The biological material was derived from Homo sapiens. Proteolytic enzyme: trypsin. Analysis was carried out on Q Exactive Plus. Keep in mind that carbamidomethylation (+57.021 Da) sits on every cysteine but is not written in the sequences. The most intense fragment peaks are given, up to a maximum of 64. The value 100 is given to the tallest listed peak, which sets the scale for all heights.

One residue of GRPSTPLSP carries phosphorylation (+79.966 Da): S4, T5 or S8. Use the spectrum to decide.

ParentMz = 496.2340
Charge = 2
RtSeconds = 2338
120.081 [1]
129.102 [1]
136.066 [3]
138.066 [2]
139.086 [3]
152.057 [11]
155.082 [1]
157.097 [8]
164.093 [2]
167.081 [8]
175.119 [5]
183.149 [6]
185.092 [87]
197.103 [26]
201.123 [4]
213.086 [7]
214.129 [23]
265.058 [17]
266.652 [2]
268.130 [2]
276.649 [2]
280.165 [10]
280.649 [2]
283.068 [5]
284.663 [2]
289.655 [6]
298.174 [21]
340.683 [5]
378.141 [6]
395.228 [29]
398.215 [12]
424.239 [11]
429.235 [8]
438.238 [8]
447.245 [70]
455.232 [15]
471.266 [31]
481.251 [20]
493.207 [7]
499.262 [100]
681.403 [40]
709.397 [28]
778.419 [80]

With the modification on S8 there is a fit to y4 at 493.207, b5 at 499.262 and b7 at 709.397; with it on T5 there is not. The ions b4 at 398.215, b5 at 499.262 and b7 at 709.397 fit S8 and not S4. It is on S8, making the peptide GRPSTPLS[Phospho]P.

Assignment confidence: firm
Peak labels:
b5	499.262
y2-H3PO4	185.092
b8-H3PO4	778.419
prec-H3PO4^2+	447.245
a7	681.403
a5	471.266
y4-H3PO4	395.228
b7	709.397
b2-NH3	197.103
b2	214.129
y3-H3PO4	298.174
b5-H2O	481.251
y2-H2O	265.058
b4	398.215
y4	493.207
y3-H2O	378.141
b6-H2O^2+	289.655
y2	283.068